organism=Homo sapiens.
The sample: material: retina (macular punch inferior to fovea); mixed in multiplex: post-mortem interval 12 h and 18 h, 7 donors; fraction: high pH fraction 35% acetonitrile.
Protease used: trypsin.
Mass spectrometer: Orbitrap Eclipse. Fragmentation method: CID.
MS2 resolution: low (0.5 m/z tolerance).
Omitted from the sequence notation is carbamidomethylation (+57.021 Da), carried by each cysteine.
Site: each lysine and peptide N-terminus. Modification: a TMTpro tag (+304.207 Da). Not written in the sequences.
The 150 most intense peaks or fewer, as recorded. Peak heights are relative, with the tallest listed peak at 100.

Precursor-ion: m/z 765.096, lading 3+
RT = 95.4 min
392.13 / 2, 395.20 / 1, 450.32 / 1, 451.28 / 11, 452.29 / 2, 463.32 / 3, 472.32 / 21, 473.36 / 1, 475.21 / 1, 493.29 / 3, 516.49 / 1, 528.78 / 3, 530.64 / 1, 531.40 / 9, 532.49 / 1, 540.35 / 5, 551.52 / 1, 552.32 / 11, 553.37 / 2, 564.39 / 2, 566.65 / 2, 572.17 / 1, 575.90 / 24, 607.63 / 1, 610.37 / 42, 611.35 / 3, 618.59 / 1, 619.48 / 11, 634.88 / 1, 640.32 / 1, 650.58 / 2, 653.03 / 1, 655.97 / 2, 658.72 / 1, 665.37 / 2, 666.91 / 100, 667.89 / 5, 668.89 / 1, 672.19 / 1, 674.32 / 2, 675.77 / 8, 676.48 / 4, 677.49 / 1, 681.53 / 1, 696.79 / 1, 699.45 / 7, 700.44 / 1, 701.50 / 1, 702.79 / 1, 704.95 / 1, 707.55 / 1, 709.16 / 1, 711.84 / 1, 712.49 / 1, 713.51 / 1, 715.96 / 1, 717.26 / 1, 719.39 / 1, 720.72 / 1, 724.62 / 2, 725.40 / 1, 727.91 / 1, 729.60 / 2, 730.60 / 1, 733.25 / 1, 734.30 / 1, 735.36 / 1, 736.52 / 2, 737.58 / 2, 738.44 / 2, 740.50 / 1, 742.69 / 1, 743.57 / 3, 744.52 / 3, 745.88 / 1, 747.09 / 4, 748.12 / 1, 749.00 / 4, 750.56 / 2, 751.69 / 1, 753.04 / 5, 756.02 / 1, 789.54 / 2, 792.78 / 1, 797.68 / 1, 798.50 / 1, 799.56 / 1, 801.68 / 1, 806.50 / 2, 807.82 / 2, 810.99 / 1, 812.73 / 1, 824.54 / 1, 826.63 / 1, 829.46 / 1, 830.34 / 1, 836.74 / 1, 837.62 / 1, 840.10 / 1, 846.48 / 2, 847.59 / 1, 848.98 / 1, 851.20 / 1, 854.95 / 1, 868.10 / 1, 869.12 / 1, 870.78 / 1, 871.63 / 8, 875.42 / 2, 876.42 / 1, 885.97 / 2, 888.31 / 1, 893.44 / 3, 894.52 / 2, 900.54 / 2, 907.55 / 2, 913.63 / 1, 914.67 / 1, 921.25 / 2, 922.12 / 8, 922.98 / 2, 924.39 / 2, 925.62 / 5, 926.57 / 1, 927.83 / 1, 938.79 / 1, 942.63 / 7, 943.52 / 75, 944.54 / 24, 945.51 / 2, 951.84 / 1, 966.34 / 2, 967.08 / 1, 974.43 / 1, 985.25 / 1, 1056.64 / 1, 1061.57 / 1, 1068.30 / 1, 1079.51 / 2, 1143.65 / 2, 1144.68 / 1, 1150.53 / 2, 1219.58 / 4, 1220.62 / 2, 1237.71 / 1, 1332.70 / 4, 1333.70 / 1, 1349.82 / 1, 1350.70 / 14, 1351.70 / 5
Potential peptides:
- VTTEASWASLPFFTK (0.99)
Modified residues: only the fixed ones; Monoisotopic mass: 2292.2651 Da; Intensity explained: 70%; Backbone bonds with an ion: 10 of 14; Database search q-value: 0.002; Protein: Protein FAM124A (FAM124A, Q86V42); Protein's organism: Homo sapiens; Precursor neutral mass: 2292.266 Da
Peak identities:
451.28	y1
452.29	y1 M+1
472.32	y5(2+)
528.78	y6(2+)
531.40	b7-18(2+)
540.35	b7(2+)
552.32	y2
553.37	y2 M+1
575.90	b8(2+)
610.37	b9-18(2+)
619.48	b9(2+)
666.91	b10-18(2+)
675.77	b10(2+)
699.45	y3
700.44	y3 M+1
806.50	b5
846.48	y4
847.59	y4 M+1
871.63	b13(2+)
875.42	b6-18
876.42	b6-18 M+1
885.97	y13-18(2+)
893.44	b6
894.52	b6 M+1
922.12	b14(2+)
943.52	y5
944.54	y5 M+1
1219.58	b9-18
1220.62	b9-18 M+1
1332.70	b10-18
1333.70	b10-18 M+1
1350.70	b10
1351.70	b10 M+1